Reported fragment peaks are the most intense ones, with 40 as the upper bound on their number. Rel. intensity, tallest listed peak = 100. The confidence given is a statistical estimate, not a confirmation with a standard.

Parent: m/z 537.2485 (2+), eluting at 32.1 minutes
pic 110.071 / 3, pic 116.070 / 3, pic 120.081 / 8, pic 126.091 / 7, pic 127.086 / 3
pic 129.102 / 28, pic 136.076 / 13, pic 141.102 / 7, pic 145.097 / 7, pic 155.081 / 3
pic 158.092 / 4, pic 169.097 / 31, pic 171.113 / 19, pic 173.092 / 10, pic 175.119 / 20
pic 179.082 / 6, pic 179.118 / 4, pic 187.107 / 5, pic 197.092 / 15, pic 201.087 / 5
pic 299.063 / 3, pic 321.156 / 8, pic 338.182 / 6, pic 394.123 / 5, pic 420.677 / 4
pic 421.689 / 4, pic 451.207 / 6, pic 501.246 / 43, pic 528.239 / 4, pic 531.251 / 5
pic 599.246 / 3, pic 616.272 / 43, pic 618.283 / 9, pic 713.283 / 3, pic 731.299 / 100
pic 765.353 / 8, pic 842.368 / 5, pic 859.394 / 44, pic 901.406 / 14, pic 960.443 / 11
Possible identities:
1. (+42.01)-ATKDDYYR - 0.99
Mods: acetylation on the N-terminus; Elemental formula: C47H68N12O17; Monoisotopic mass: 1072.4825 Da; Precursor error: -0.1 ppm; Bond coverage: 7 of 7; Protein match: Cystatin-SN (CST1, P01037); Position in protein: 58-65; Protein's organism: Homo sapiens
Annotated peaks:
| m/z | ion |
|---|---|
| 136.08 | imm Y |
| 158.09 | y1-NH3 |
| 175.12 | y1 |
| 187.11 | a2 |
| 197.09 | b2-H2O |
| 321.16 | y2-NH3 |
| 338.18 | y2 |
| 394.12 | int. DDY |
| 421.69 | y6-NH3++ |
| 501.25 | y3 |
| 528.24 | p-H2O++ |
| 599.25 | y4-NH3 |
| 616.27 | y4 |
| 713.28 | y5-H2O |
| 731.30 | y5 |
| 842.37 | y6-NH3 |
| 859.39 | y6 |
| 960.44 | y7 |

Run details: The sample derives from Homo sapiens. Protein cleavage by trypsin. Frag. method: HCD.